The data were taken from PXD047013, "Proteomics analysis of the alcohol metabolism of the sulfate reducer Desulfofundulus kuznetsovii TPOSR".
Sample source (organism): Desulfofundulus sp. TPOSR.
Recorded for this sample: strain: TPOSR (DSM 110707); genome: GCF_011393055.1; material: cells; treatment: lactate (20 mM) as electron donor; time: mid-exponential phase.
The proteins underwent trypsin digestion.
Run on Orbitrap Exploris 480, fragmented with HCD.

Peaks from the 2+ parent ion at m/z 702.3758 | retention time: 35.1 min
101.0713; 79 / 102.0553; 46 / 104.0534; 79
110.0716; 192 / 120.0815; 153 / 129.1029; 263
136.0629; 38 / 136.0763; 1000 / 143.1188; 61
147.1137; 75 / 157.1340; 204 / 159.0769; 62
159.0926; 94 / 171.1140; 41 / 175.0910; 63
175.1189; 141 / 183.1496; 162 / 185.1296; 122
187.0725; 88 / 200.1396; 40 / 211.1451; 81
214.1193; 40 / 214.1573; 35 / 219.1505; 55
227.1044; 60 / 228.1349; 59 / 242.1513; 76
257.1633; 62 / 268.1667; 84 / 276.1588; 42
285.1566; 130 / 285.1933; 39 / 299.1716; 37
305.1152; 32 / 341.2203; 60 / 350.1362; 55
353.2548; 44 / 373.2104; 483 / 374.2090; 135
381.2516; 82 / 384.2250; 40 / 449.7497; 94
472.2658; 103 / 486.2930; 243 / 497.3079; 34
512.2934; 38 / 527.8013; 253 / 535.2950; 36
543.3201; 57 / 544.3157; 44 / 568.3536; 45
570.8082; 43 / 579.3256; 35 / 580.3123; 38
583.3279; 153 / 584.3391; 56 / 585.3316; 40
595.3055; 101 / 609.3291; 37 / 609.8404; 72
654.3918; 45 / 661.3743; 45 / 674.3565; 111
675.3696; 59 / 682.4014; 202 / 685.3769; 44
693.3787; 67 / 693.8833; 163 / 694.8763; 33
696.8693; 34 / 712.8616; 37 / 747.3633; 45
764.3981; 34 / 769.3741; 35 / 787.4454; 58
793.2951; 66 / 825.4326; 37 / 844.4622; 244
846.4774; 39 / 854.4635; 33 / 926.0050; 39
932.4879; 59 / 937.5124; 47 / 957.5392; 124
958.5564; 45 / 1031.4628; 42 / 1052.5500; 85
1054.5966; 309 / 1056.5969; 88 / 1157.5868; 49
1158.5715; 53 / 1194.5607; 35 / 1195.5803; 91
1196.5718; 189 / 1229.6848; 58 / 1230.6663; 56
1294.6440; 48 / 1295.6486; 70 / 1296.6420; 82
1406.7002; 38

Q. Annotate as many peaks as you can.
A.
147.11  y1
276.16  y2
373.21  y3
543.32  y5
674.36  y6
787.45  y7
844.46  y8
957.54  y9
1054.60  y10
527.80  y10++
609.33  y11++
187.07  b2
350.14  b3
129.10  y1-H2O
159.08  a2
268.17  internal-PLG
374.21  internal-YPL
381.25  internal-PLGL
512.29  internal-PLGLM
583.33  internal-PLGLMA
102.06  immonium E
104.05  immonium M
136.08  immonium Y

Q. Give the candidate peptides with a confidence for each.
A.
  DAYPLGLMAVPEK (confidence 0.90)

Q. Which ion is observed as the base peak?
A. What appears at m/z 136.0763 is immonium Y, namely the immonium ion of tyrosine.